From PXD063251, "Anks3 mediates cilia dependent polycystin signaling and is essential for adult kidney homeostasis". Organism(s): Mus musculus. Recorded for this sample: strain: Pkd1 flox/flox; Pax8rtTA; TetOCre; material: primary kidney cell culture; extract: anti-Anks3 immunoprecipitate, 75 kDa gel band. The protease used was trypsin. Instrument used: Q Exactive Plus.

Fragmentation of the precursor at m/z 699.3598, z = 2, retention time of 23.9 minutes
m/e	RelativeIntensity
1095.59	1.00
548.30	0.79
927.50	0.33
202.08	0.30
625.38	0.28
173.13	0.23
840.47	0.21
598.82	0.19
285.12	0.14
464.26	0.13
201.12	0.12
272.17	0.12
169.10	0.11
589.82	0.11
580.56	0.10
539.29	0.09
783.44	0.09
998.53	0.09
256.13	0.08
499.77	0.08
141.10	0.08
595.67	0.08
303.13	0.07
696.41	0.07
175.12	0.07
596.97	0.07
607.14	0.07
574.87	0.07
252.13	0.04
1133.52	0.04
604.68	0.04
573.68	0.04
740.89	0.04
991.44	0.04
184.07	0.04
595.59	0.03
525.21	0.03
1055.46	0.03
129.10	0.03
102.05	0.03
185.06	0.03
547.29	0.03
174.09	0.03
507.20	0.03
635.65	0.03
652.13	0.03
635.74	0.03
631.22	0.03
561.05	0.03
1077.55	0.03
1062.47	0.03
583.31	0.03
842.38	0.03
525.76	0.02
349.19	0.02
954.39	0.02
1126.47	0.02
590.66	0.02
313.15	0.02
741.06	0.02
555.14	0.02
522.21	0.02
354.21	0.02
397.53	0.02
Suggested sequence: NSTPASGSAPQKPR
Match probability: 99%
Other candidates: -
Modified residues: none
Precursor mass error: -0.6 ppm
Share of listed intensity explained: 74%
Cleavages seen: 10 of 13
Protein's organism: Mus musculus
Observed mass: 1396.705 Da
Residues the ladder does not order: N1-S2, P10-K12
Ion assignments: int(PA-CO) 141.10; int(PA) 169.10; a2 174.09; y1 175.12; b2-H2O 184.07; b2-NH3 185.06; b2 202.08; int(PAS) 256.13; y2 272.17; b3-H2O 285.12; b3 303.13; int(PASG) 313.15; int(PQK) 354.21; y9++ 464.26; y10++ 499.77; y11-H2O++ 539.29; y11++ 548.30; y12-H2O++ 589.82; y12++ 598.82; y5 625.38; y6 696.41; y7 783.44; y8 840.47; y9 927.50; y10 998.53; y11 1095.59